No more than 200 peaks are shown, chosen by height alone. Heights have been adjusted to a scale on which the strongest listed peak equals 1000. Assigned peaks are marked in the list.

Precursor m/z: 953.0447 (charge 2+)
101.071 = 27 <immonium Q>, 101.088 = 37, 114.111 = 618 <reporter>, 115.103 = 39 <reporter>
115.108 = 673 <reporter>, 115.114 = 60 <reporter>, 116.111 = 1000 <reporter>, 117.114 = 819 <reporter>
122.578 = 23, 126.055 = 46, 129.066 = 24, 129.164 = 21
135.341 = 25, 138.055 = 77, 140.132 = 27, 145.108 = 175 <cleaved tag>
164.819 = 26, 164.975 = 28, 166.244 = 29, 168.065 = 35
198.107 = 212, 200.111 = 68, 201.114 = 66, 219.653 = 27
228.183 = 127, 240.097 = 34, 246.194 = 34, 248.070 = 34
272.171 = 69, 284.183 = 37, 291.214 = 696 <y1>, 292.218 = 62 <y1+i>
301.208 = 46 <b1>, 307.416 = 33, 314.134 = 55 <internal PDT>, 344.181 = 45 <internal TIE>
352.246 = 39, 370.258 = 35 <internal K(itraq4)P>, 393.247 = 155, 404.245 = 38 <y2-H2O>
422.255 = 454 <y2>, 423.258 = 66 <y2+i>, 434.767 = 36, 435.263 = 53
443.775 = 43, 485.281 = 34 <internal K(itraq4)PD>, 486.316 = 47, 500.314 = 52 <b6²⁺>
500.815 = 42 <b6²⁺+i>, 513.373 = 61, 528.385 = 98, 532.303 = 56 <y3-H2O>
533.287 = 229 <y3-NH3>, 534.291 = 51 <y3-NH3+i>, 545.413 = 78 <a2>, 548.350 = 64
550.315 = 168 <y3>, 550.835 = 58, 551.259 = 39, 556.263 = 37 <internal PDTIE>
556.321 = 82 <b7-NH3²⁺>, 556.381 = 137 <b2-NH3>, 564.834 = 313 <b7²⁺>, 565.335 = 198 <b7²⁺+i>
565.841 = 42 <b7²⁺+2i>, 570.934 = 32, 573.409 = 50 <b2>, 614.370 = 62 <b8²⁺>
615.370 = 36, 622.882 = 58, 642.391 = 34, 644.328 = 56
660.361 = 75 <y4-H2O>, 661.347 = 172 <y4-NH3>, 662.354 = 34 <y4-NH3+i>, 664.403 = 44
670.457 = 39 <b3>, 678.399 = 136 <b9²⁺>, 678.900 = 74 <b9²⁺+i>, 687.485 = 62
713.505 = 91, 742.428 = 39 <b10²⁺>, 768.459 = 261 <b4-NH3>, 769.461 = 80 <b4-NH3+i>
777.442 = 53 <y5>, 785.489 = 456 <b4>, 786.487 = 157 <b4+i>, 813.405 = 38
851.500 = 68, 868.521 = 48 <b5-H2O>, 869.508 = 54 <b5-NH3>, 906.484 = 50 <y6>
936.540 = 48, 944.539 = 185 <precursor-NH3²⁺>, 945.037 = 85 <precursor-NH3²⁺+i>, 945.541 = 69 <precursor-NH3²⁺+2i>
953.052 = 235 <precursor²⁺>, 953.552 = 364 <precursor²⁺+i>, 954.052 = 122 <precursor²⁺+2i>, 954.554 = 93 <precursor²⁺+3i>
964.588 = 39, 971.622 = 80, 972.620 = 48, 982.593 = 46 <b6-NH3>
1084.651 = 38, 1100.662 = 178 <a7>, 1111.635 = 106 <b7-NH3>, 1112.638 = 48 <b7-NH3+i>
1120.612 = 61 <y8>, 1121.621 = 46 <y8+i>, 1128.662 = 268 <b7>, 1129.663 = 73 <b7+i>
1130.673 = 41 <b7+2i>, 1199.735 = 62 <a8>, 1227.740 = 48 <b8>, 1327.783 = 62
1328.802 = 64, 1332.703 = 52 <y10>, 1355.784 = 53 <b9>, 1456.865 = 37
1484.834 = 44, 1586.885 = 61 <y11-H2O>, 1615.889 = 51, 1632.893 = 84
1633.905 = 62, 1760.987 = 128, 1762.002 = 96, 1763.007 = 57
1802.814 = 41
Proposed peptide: (itraq4)-RK(itraq4)PDTIEVQQMK(itraq4) [fairly high]
Chemical formula: C74[13C]9H145N22[15N]3O23S
Calculated monoisotopic mass: 1904.0879 Da
Error: -6.8 ppm
Matched intensity: 76%
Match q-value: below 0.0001
Measured neutral mass: 1904.075 Da

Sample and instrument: The specimen is from Mus musculus. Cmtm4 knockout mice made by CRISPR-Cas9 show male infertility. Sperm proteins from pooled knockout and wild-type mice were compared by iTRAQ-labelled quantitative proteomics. Sample details: material: sperm; itraq mix: Cmtm4 knockout and wild type. The enzyme used for digestion was trypsin. Analysis was carried out on Q Exactive.